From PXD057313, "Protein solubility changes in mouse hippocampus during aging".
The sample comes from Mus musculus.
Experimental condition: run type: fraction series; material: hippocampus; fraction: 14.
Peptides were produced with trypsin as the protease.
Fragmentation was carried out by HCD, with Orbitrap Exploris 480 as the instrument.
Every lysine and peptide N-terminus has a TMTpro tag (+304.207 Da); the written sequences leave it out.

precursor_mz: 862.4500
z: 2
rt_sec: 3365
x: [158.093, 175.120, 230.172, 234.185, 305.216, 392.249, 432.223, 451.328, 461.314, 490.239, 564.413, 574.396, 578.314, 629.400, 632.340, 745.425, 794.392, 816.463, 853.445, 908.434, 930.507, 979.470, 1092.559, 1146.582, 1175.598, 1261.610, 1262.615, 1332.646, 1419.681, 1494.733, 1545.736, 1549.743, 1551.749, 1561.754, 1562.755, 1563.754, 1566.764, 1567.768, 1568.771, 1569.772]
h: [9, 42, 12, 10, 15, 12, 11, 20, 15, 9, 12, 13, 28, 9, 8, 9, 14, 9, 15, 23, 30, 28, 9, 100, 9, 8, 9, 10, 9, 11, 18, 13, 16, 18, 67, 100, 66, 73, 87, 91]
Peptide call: SADSENALTVQER
Match probability: 0.99
Mods: only the fixed ones
Elemental formula: C64[13C]7H119N19[15N]2O28
Precursor error: +8.4 ppm
Explained intensity: 37%
Cleavages seen: 9 of 12
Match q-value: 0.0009
Protein match: Mitogen-activated protein kinase kinase kinase 3 (Map3k3, Q61084)
Protein positions: 337-349
Precursor neutral mass: 1722.885 Da
Ion assignments: y1-NH3 at 158.093; y1 at 175.120; whole tag at 305.216; b1 at 392.249; y3 at 432.223; b3 at 578.314; y5 at 632.340; y6 at 745.425; b5 at 794.392; y7 at 816.463; prec-H2O++ at 853.445; b6 at 908.434; y8 at 930.507; b7 at 979.470; b8 at 1092.559; y10 at 1146.582; b9-H2O at 1175.598; y11 at 1261.610; y11 isotope at 1262.615; y12 at 1332.646